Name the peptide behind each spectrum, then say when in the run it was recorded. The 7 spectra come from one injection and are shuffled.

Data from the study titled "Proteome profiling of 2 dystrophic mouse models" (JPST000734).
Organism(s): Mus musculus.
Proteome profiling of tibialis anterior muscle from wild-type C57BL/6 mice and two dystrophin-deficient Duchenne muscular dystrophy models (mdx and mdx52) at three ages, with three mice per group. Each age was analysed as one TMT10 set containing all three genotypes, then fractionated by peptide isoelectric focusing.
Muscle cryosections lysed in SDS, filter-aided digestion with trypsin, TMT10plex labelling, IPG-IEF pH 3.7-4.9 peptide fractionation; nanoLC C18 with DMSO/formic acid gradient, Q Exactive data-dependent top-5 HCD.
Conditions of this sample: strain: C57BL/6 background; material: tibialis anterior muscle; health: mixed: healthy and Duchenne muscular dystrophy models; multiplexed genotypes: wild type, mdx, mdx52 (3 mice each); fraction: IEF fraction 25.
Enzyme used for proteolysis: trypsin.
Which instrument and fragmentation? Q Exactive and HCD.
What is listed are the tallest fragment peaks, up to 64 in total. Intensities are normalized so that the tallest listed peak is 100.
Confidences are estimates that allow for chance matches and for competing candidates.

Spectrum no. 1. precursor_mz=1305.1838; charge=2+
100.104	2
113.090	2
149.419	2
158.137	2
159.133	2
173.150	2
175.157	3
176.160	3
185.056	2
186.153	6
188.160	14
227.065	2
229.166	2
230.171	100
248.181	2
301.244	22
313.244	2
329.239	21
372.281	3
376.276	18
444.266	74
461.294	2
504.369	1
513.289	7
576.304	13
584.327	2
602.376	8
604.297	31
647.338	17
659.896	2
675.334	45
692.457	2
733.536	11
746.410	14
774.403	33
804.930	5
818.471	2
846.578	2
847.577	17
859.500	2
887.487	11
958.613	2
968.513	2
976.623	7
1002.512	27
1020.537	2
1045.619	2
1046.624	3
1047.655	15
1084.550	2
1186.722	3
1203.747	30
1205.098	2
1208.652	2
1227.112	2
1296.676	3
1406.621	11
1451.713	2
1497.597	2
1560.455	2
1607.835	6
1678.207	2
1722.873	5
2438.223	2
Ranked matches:
1. (tmt)-VDC(cam)AVLDC(cam)EDGVAENK(tmt)K(tmt) - 99%
Interpreted peaks: 230.171 tag ion, 444.266 b2, 675.334 b4, 774.403 b5, 604.297 b3, 1203.747 y7, 1002.512 b7, 301.244 a1, 329.239 b1, 376.276 y1, 847.577 y3, 647.338 a4, 1047.655 y5, 746.410 a5, 576.304 a3, 887.487 b6, 733.536 y2, 1406.621 b10, 976.623 y4, 1607.835 y10, 1722.873 y11, 1186.722 y7-NH3, 1296.676 prec-NH3²⁺, 958.613 y4-H2O, 659.896 y8²⁺
tR = 40.1 min

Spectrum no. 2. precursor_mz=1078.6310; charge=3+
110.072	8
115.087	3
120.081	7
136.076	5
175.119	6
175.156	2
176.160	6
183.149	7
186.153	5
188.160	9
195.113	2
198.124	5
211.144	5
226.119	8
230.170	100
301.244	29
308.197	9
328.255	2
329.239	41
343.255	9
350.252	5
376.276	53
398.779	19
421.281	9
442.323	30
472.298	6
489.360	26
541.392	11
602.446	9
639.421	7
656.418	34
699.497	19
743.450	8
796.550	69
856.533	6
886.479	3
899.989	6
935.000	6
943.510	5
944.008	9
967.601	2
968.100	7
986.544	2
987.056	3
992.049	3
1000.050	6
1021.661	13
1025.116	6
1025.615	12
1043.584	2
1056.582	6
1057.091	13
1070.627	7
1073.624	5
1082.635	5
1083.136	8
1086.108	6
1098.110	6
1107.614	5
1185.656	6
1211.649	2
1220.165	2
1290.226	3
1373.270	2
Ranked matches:
1. (tmt)-VLVDSLVDDDRTLQSLLTPQPPLLK(tmt) - 99%
Interpreted peaks: 230.170 tag ion, 796.550 y5, 376.276 y1, 329.239 b1, 656.418 b4, 442.323 b2, 301.244 a1, 489.360 y2, 398.779 y5²⁺, 699.497 y4, 1021.661 y7, 1057.091 b17²⁺ iso1, 1025.615 y16²⁺ iso1, 541.392 b3, 944.008 b15²⁺ iso1, 602.446 y3, 421.281 PPLL internal, 308.197 PPL internal, 226.119 PQ internal, 1083.136 y17²⁺ iso1, 743.450 b5, 1070.627 b8, 183.149 PL-CO internal, 1185.656 b9, 856.533 b6, 1098.110 b18-H2O²⁺, 935.000 b15-NH3²⁺, 1025.116 y16²⁺, 899.989 b14²⁺, 1000.050 b16²⁺, 1056.582 b17²⁺, 350.252 y4²⁺, 1073.624 y17-H2O²⁺, 943.510 b15²⁺, 1082.635 y17²⁺, 198.124 PQ-CO internal, 211.144 PL internal, 195.113 PP internal, 1373.270 b23²⁺, 967.601 y15²⁺
tR = 60.6 min

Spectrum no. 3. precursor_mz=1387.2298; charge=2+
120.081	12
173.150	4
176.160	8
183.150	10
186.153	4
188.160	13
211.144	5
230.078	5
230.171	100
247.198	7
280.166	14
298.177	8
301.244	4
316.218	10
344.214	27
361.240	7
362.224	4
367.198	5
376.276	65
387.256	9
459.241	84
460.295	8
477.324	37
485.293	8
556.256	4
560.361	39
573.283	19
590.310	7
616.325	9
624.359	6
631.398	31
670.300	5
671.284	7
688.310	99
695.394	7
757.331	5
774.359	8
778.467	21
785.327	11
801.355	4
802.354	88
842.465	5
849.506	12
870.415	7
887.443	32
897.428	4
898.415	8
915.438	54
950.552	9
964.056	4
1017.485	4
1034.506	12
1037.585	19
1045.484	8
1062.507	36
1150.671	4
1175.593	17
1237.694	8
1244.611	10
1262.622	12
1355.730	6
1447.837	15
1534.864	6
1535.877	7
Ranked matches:
1. (tmt)-NDNDNIFLSPLSISTAFAM(ox)TK(tmt) - 99%
Interpreted peaks: 230.171 tag ion, 688.310 b4, 802.354 b5, 459.241 b2, 376.276 y1, 915.438 b6, 560.361 y3-CH4SO, 477.324 y2, 1062.507 b7, 887.443 a6, 631.398 y4-CH4SO, 344.214 b1, 778.467 y5-CH4SO, 573.283 b3, 1037.585 y8-CH4SO, 1175.593 b8, 1447.837 y12-CH4SO, 280.166 LSP-H2O internal, 120.081 imm F, 849.506 y6-CH4SO, 1262.622 b9, 1034.506 a7, 785.327 b5-NH3, 316.218 a1, 1244.611 b9-H2O, 183.150 PL-CO internal, 950.552 y7-CH4SO, 460.295 y2-NH3, 774.359 a5, 298.177 LSP internal, 1045.484 b7-NH3, 1237.694 y10-CH4SO, 898.415 b6-NH3, 1535.877 y13-CH4SO iso1, 695.394 y4, 671.284 b4-NH3, 624.359 y3, 1534.864 y13-CH4SO, 670.300 b4-H2O, 211.144 PL internal, 230.078 DN internal, 842.465 y5, 556.256 b3-NH3, 897.428 b6-H2O, 1150.671 y9-CH4SO
tR = 60.3 min

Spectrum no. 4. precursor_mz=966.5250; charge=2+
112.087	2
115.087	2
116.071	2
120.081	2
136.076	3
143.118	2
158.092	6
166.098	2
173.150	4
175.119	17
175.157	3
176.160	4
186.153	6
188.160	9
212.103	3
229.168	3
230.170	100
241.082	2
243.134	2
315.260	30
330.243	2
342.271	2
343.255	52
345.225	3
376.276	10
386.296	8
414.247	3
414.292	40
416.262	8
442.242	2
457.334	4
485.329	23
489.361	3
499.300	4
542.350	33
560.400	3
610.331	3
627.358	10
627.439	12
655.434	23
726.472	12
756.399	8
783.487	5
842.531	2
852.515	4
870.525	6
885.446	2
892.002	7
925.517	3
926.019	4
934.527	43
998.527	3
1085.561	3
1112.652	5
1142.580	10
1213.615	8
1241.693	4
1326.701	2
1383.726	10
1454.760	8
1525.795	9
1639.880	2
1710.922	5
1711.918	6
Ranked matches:
1. (tmt)-LAAGLAGSLEEQM(ox)AGLR - 99%
Interpreted peaks: 230.170 tag ion, 343.255 b1, 934.527 prec-CH4SO²⁺, 414.292 b2, 542.350 b4, 315.260 a1, 485.329 b3, 655.434 b5, 175.119 y1, 726.472 b6, 627.439 a5, 627.358 y6-CH4SO, 1142.580 y11-CH4SO, 1383.726 y14-CH4SO, 1525.795 y16-CH4SO, 386.296 a2, 416.262 y4, 756.399 y7-CH4SO, 1213.615 y12-CH4SO, 1454.760 y15-CH4SO, 870.525 b8, 158.092 y1-NH3, 1112.652 b10, 783.487 b7, 457.334 a3, 852.515 b8-H2O, 499.300 y5-CH4SO, 1241.693 b11, 1085.561 y10-CH4SO, 345.225 y3, 998.527 y9-CH4SO, 842.531 a8, 885.446 y8-CH4SO, 1326.701 y13-CH4SO, 112.087 imm R-NH3, 243.134 LE internal
tR = 50.4 min

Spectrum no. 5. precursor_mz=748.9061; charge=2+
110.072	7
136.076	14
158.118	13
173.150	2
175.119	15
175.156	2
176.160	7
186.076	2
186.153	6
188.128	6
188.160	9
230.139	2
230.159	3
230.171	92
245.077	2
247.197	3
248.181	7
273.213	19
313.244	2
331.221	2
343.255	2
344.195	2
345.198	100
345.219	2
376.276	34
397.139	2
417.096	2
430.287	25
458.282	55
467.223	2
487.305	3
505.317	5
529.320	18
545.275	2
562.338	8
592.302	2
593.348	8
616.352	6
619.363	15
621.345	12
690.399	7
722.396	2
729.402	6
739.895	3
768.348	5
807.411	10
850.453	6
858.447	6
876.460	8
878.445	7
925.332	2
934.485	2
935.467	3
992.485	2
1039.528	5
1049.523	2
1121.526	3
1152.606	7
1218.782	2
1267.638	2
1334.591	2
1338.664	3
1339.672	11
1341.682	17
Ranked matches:
1. (tmt)-DLYEGAGGEK(tmt) - 99%
Interpreted peaks: 345.198 b1, 230.171 tag ion, 458.282 b2, 376.276 y1, 430.287 a2, 619.363 y4, 136.076 imm Y, 621.345 b3, 807.411 b5, 593.348 a3, 876.460 y7, 562.338 y3, 1152.606 y9, 878.445 b6, 690.399 y5, 729.402 y6-H2O, 850.453 a6, 858.447 y7-H2O, 1039.528 y8, 505.317 y2, 935.467 b7, 1121.526 b9, 487.305 y2-H2O, 739.895 prec-H2O²⁺, 992.485 b8
tR = 31.8 min

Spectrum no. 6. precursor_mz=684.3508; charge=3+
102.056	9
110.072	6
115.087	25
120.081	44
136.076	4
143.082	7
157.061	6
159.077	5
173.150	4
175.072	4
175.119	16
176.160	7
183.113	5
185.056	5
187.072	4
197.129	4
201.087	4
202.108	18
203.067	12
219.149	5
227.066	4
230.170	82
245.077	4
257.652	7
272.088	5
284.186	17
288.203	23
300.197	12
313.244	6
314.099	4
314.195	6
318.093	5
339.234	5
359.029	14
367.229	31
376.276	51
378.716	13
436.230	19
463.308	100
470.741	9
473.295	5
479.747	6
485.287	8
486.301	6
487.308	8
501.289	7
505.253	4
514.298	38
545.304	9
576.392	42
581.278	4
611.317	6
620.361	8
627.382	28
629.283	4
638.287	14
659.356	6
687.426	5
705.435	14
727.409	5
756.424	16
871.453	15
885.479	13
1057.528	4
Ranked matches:
1. (tmt)-HFLEDSSDDAELSK(tmt) - 99%
Interpreted peaks: 463.308 y2, 230.170 tag ion, 376.276 y1, 120.081 imm F, 576.392 y3, 514.298 b2, 367.229 b1, 627.382 b3, 436.230 b5²⁺, 756.424 b4, 871.453 b5, 705.435 y4, 638.287 b9²⁺, 378.716 b4²⁺, 203.067 DS internal, 470.741 b6-H2O²⁺, 102.056 imm E, 257.652 b2²⁺, 314.195 b3²⁺, 479.747 b6²⁺, 110.072 imm H, 486.301 a2, 157.061 SS-H2O internal, 687.426 y4-H2O, 159.077 DA-CO internal, 339.234 a1, 318.093 SDD internal, 185.056 DS-H2O internal, 175.072 SS internal, 201.087 AE internal, 245.077 ED internal, 629.283 b9-H2O²⁺, 187.072 DA internal, 227.066 ED-H2O internal
tR = 38.5 min

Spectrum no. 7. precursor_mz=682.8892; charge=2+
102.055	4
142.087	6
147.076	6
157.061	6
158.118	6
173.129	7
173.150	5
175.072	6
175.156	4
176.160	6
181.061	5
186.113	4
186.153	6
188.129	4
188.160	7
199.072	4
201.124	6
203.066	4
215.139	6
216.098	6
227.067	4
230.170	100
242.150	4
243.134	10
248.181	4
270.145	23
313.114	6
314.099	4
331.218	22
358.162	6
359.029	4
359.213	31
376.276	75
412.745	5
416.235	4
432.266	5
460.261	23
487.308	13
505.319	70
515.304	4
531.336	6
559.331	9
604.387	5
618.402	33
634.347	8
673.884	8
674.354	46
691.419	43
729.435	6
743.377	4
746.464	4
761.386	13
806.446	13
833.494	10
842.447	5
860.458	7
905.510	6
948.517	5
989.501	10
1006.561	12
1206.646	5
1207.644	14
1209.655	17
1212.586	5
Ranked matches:
1. (tmt)-ETVDSVEK(tmt) - 99%
Interpreted peaks: 230.170 tag ion, 376.276 y1, 505.319 y2, 674.354 b4, 691.419 y4, 359.213 b1, 460.261 b2, 331.218 a1, 806.446 y5, 761.386 b5, 487.308 y2-H2O, 1006.561 y7, 989.501 b7, 559.331 b3, 673.884 prec-H2O²⁺, 860.458 b6, 173.129 TV-CO internal, 531.336 a3, 175.072 DS-CO internal, 201.124 TV internal, 905.510 y6, 432.266 a2, 842.447 b6-H2O, 604.387 y3, 102.055 imm E, 743.377 b5-H2O, 203.066 DS internal
tR = 27.5 min